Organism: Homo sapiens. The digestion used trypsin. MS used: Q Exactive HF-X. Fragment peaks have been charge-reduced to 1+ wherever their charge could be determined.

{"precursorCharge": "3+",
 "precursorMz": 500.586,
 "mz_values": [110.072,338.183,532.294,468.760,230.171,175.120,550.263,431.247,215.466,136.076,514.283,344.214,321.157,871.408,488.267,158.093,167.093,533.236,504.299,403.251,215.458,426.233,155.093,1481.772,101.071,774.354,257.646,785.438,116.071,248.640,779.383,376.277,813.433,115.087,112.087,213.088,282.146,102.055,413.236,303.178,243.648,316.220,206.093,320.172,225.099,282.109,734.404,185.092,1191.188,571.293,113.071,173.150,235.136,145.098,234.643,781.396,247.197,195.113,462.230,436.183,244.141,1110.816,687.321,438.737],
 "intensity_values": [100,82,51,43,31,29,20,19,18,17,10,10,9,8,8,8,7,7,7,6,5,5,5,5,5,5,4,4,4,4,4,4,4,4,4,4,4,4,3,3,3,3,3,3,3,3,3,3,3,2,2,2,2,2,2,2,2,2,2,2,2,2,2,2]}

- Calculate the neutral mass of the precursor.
  (m/z − 1.00728) × 3 = 1498.736 Da.

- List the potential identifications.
  * [+229.1629]-NSTPPSHPDYR (99%)

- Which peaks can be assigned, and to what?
  110.072 imm. H, 112.087 imm. R-NH3, 136.076 imm. Y, 158.093 y1-NH3, 175.120 y1, 185.092 int(PS), 195.113 int(PP), 213.088 int(PD), 225.099 int(SH), 230.171 whole tag, 282.146 int(PPS), 316.220 a1, 320.172 y2-H2O, 321.157 y2-NH3, 338.183 y2, 344.214 b1, 403.251 a2, 413.236 b2-H2O, 431.247 b2, 436.183 y3-NH3, 504.299 a3, 514.283 b3-H2O, 532.294 b3, 533.236 y4-NH3, 550.263 y4, 687.321 y5, 774.354 y6, 785.438 a6, 813.433 b6, 871.408 y7

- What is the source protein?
  Rho guanine nucleotide exchange factor 38 (ARHGEF38, Q9NXL2), residues 256 to 266.

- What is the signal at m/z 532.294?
  That's b3 at m/z 532.294, in other words the first 3 residues (NST), charge 1+.

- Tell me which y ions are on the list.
  y1, y2, y4, y5, y6 and y7.

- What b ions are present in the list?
  b1, b2, b3 and b6.